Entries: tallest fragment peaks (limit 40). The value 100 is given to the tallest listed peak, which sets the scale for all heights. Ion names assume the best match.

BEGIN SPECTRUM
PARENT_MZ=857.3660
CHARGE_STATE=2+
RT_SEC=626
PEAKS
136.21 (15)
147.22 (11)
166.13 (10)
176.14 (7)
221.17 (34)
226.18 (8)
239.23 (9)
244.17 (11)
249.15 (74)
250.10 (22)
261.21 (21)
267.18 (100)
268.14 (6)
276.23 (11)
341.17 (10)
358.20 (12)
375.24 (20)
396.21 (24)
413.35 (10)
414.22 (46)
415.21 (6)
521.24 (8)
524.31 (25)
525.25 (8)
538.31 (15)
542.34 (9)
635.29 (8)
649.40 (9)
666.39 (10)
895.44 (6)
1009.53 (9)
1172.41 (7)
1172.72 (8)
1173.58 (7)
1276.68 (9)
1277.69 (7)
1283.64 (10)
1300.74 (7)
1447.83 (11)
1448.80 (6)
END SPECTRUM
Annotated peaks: 147.22 y1 | 261.21 y2 | 375.24 y3 | 538.31 y4 | 666.39 y5 | 895.44 y7 | 1009.53 y8 | 1172.72 y9 | 1300.74 y10 | 1447.83 y11 | 267.18 b2 | 414.22 b3 | 542.34 b4 | 244.17 y2-NH3 | 358.20 y3-NH3 | 521.24 y4-NH3 | 649.40 y5-NH3 | 1283.64 y10-NH3 | 249.15 b2-H2O | 396.21 b3-H2O | 524.31 b4-H2O | 239.23 a2 | 136.21 imm(Y) | 415.21 b3 13C | 1173.58 y9 13C | 1448.80 y11 13C
Putative IDs:
1) EHFQYNNDQYNNK - 99%
Mods: none
Elemental formula: C74H100N22O26
Calculated monoisotopic mass: 1712.7179 Da
Cleavages seen: 10 of 12
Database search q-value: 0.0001
Source protein: Uncharacterized protein DDB_G0283357 (LOC725387, A0A7M7FYQ3)

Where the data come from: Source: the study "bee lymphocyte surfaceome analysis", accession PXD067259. The sample was obtained from Apis mellifera. Conditions of this sample: material: hemocytes; extract: cell-surface tryptic shaving peptides. Protein digestion was performed with trypsin. Instrument: Orbitrap Exploris 240 (fragmentation by HCD). MS2 resolution: low (0.5 m/z tolerance).